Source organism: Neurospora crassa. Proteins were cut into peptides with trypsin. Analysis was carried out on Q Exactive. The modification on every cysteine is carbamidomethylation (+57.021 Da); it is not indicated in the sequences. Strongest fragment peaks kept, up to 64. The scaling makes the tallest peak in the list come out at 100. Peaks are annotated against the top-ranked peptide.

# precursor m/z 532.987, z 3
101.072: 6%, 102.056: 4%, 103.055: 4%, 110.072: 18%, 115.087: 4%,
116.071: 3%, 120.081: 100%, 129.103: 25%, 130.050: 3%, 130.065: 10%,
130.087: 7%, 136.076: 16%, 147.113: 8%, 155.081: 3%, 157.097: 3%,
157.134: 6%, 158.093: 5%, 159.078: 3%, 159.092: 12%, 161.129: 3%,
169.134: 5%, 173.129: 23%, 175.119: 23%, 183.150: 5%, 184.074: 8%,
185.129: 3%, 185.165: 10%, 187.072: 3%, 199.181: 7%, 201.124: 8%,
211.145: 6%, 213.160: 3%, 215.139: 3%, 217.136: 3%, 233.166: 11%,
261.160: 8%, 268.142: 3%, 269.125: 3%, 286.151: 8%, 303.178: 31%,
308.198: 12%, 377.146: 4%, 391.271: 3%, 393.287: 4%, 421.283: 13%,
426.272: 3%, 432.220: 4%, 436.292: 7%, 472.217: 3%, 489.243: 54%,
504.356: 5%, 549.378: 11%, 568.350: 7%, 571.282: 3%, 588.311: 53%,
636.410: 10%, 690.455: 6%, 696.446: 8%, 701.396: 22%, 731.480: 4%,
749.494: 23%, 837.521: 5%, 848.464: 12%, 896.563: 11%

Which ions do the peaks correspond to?
120.081 (F immonium), 489.243 (y4), 588.311 (y5), 303.178 (y2), 129.103 (int. VG-CO), 175.119 (y1), 749.494 (b7), 173.129 (a2), 701.396 (y6), 421.283 (int. PPLL), 308.198 (int. PPL), 848.464 (y7), 896.563 (b8), 233.166 (int. LF-CO), 185.165 (int. LV-CO), 636.410 (b6), 201.124 (b2), 261.160 (int. LF), 286.151 (y2-NH3), 436.292 (int. IKPP), 568.350 (int. PPLLF), 101.072 (Q immonium), 211.145 (int. PL), 158.093 (y1-NH3), 183.150 (int. PL-CO), 432.220 (y3), 102.056 (E immonium), 731.480 (b7-H2O), 187.072 (int. GE), 213.160 (int. LV), 472.217 (y4-NH3), 157.097 (int. VG), 426.272 (b4), 571.282 (y5-NH3), 159.078 (int. GE-CO)

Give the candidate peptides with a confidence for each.
SIKPPLLFLVGEQR - confident, 99%